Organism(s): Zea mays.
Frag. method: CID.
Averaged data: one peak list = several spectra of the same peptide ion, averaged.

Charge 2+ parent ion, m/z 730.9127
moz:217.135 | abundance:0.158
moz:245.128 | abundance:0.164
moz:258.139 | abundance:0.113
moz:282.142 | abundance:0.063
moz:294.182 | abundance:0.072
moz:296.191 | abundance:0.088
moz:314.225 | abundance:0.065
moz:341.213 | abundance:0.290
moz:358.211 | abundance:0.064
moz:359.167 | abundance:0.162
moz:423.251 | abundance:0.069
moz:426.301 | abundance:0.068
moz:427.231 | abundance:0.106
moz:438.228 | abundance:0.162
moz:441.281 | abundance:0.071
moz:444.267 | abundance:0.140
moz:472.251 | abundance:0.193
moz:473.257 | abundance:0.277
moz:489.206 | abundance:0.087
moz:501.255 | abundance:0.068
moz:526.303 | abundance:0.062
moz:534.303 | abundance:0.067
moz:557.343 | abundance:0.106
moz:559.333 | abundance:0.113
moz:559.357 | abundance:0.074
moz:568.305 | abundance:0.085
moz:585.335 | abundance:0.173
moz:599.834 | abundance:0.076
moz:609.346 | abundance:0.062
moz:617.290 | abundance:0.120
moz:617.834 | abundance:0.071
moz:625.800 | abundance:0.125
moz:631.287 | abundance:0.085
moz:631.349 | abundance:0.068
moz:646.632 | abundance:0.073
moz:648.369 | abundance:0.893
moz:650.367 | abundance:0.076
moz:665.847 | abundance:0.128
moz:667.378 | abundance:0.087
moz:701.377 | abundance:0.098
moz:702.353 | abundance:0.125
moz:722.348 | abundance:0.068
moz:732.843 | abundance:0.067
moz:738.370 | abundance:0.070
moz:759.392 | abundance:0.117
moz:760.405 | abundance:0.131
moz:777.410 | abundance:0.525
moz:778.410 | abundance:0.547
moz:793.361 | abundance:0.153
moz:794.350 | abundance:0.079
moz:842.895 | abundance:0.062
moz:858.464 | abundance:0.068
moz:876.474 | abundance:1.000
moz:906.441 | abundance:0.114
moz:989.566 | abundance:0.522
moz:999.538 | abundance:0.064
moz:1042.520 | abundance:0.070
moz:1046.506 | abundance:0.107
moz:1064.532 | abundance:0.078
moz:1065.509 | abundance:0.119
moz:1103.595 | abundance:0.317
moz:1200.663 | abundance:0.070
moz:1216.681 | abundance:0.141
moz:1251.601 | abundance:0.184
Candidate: LMLNLVEPIYQK (very strong, 99%)
Bonds covered: 7 of 11 | Order not fixed by the main ion series: L1-M2, P8-I9, Y10-K12
Matched peaks: a2 (217.14), b2 (245.13), y2-NH3 (258.14), int. LNL (341.21), b3 (358.21), int. MLN (359.17), y3 (438.23), b4 (472.25), a5 (557.34), b5-NH3 (568.31), b5 (585.34), y10-H2O++ (599.83), y5 (648.37), y11-NH3++ (665.85), b6-NH3 (667.38), y6-H2O (759.39), y6 (777.41), y7-H2O (858.46), y7 (876.47), y8 (989.57), y9 (1103.60), y10 (1216.68)